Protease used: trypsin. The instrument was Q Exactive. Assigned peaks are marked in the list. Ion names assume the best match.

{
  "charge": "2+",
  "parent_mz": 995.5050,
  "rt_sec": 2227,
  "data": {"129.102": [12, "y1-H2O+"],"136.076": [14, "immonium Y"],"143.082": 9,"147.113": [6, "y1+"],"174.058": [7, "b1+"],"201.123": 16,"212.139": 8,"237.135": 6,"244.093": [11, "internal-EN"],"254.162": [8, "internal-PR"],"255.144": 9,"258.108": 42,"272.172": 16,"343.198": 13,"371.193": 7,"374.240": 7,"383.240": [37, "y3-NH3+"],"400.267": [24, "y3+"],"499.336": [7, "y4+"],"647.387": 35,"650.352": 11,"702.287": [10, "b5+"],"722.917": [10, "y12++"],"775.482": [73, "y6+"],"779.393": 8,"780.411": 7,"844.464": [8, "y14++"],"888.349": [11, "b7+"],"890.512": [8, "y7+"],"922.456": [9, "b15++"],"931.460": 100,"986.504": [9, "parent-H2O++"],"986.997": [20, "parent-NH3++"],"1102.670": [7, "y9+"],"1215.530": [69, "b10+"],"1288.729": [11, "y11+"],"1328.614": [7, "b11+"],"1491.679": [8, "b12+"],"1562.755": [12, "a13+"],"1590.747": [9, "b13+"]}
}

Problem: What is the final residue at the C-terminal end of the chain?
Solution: K = lysine.

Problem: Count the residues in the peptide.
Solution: 16 amino acid residues.

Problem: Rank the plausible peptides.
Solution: [+42.0106]-MENERGELVDLYVPRK, probability 99%